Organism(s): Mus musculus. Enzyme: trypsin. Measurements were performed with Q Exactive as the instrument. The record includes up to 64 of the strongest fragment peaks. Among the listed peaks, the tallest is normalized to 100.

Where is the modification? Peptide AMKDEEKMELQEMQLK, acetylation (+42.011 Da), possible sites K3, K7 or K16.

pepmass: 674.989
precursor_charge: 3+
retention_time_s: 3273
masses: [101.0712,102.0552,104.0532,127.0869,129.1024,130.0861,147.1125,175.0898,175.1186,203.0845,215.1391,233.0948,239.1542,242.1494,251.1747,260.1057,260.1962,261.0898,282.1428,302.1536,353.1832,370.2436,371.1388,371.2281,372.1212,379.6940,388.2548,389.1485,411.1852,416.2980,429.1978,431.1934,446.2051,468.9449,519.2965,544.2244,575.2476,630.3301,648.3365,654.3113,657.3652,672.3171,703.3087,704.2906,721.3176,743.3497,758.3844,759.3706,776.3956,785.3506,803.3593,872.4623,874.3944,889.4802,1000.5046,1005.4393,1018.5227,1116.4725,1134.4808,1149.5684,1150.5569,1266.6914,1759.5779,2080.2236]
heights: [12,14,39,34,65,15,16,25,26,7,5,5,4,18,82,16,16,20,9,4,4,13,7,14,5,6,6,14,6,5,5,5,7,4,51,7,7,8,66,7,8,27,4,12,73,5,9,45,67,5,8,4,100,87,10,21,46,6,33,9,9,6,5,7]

Modification site K7, peptide AMKDEEK[Acetyl]MELQEMQLK. What is seen for b4 at 446.2051, b5 at 575.2476 and b6 at 704.2906 fits K7 and does not fit K3. When tested against y6 at 776.3956, b7 at 874.3944 and y7 at 889.4802, the placement at K7 holds and the placement at K16 does not.

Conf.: 99%
Matched peaks:
- 101.0712: Q immonium
- 102.0552: E immonium
- 104.0532: M immonium
- 129.1024: y1-H2O
- 130.0861: y1-NH3
- 147.1125: y1
- 175.0898: a2
- 203.0845: b2
- 233.0948: internal ME-CO
- 242.1494: internal LQ
- 260.1057: internal MQ
- 260.1962: y2
- 261.0898: internal ME
- 302.1536: internal K[Acetyl]M
- 370.2436: y3-H2O
- 371.1388: internal QEM-H2O
- 371.2281: y3-NH3
- 379.6940: y6-H2O^2
- 388.2548: y3
- 389.1485: internal QEM
- 411.1852: internal EEK[Acetyl]-H2O
- 429.1978: internal EEK[Acetyl]
- 431.1934: internal EK[Acetyl]M
- 446.2051: b4
- 519.2965: y4
- 544.2244: internal DEEK[Acetyl]
- 575.2476: b5
- 630.3301: y5-H2O
- 648.3365: y5
- 704.2906: b6
- 758.3844: y6-H2O
- 759.3706: y6-NH3
- 776.3956: y6
- 874.3944: b7
- 889.4802: y7
- 1000.5046: y8-H2O
- 1005.4393: b8
- 1018.5227: y8
- 1116.4725: b9-H2O
- 1134.4808: b9
- 1149.5684: y9